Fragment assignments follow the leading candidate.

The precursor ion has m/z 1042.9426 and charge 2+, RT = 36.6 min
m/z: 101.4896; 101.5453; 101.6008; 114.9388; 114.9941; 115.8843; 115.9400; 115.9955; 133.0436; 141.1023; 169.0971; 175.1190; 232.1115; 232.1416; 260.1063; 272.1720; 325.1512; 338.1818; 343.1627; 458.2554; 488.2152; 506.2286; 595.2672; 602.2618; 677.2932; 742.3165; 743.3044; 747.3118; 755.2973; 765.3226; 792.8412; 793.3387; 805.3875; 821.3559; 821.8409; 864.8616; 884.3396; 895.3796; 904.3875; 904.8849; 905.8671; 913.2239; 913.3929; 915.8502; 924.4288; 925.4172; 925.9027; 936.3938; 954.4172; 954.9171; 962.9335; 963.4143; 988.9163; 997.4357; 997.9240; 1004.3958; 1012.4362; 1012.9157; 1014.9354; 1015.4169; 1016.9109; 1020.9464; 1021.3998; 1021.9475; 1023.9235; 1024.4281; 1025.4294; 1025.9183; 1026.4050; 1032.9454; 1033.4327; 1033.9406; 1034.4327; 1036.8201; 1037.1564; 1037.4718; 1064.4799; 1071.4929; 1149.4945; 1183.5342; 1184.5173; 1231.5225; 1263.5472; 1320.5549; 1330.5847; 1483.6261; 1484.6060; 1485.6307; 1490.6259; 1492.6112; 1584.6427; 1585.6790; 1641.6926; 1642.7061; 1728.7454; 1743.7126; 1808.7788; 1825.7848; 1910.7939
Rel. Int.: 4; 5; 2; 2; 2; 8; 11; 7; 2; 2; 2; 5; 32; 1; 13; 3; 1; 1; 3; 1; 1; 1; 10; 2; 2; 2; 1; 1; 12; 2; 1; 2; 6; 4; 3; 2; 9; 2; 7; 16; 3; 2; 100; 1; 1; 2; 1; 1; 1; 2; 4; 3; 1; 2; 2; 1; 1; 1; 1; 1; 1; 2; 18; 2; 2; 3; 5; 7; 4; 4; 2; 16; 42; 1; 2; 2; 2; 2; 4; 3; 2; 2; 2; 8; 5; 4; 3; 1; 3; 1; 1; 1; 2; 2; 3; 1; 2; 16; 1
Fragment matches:
mz,ion
175.1190,y1 +R
338.1818,y2 +Y
595.2672,y4 +PC[Carbamidomethyl]
755.2973,y5 +C[Carbamidomethyl]
884.3396,y6 +E
1021.3998,y7 +H
1149.4945,y8 +K
1263.5472,y9 +N
1320.5549,y10 +G
1483.6261,y11 +Y
742.3165,y11 2+
792.8412,y12 2+ +T
1641.6926,y13 +G
821.3559,y13 2+
1728.7454,y14 +S
864.8616,y14 2+
1825.7848,y15 +P
913.3929,y15 2+
962.9335,y16 2+ +V
260.1063,b2 +C[Carbamidomethyl]V
602.2618,b6
765.3226,b7 +Y
936.3938,b9 +GN
1064.4799,b10 +K
1330.5847,b12 +HE
1490.6259,b13 +C[Carbamidomethyl]
1910.7939,b16 +PC[Carbamidomethyl]Y
1808.7788,y15-NH3
904.3875,y15-H2O 2+
904.8849,y15-NH3 2+
954.4172,y16-NH3 2+
747.3118,b7-H2O
1183.5342,b11-H2O
1184.5173,b11-NH3
133.0436,a1
232.1115,a2
1033.9406,p-H2O 2+
1034.4327,p-NH3 2+
343.1627,int PSGT
506.2286,int PSGTY
793.3387,y12 2+ iso1
954.9171,y16-NH3 2+ iso1
1642.7061,y13 iso1
Proposed sequence: C[Carbamidomethyl]VPSGTYGNKHEC[Carbamidomethyl]PC[Carbamidomethyl]YR
ID confidence: 99%
Formula: C86H129N27O28S3 | Theoretical neutral mass: 2083.8663 Da | Error: +2.1 ppm | Explained intensity: 72% | Cleavages seen: 15 of 16 | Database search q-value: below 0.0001 | Precursor neutral mass: 2083.871 Da

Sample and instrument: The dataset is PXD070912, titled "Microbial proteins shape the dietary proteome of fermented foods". Metaproteomic survey of 17 fermented foods, each analysed in triplicate, to measure how much microbial protein contributes to the food proteome. This subset holds three tempeh runs. The proteins were cleaved with trypsin. These are HCD spectra acquired on Orbitrap Exploris 480.